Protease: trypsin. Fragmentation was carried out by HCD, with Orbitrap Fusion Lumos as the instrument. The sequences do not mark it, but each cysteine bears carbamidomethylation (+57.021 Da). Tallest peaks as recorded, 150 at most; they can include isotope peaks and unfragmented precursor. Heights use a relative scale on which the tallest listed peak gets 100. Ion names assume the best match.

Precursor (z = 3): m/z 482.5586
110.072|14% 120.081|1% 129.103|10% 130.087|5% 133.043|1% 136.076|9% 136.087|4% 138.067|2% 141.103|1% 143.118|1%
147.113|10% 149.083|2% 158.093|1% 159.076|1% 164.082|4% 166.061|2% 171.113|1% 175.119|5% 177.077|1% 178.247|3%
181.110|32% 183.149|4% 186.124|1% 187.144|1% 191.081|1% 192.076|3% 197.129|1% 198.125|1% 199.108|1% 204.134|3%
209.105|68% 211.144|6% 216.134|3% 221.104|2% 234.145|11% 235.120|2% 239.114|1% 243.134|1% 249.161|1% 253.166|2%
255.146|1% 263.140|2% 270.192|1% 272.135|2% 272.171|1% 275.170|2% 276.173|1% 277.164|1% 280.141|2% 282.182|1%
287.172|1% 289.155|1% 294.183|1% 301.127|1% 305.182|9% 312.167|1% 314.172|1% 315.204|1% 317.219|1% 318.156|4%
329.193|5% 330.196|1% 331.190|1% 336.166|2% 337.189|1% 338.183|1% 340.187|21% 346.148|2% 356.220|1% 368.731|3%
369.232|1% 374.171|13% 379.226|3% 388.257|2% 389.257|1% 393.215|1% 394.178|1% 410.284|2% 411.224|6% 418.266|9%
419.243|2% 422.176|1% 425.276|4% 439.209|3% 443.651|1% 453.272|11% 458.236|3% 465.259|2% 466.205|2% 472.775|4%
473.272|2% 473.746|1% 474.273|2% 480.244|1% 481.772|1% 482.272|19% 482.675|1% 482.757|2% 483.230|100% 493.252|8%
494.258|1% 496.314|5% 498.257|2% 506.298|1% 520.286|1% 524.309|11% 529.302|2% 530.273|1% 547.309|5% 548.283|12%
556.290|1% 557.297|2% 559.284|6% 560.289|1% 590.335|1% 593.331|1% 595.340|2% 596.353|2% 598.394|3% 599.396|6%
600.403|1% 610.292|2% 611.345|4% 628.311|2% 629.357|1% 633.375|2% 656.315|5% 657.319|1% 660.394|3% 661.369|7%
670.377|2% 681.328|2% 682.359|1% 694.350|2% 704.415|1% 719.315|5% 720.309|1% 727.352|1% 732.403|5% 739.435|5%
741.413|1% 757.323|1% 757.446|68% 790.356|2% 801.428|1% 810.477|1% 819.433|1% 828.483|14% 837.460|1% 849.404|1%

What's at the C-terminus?
Arginine, written R.

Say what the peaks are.
| m/z | ion |
|---|---|
| 209.105 | b2 |
| 181.110 | a2 |
| 110.072 | Imm-H |
| 136.076 | Imm-Y |
| 493.252 | b6 |
| 559.284 | y5 |
| 719.315 | y6 |
| 656.315 | b7 |
| 175.119 | y1 |
| 329.193 | y3 |
| 458.236 | y4 |
| 790.356 | y7 |
| 465.259 | a6 |
| 280.141 | b3 |
| 133.043 | Imm-C(cam) |
| 657.319 | b7+i |
| 560.289 | y5+i |
| 494.258 | b6+i |
| 727.352 | b8 |
| 255.146 | y2-NH3 |
| 330.196 | y3+i |
| 312.167 | y3-NH3 |
| 158.093 | y1-NH3 |
| 272.171 | y2 |

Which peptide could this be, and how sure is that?
AHAGGVYACTEGPR (0.99)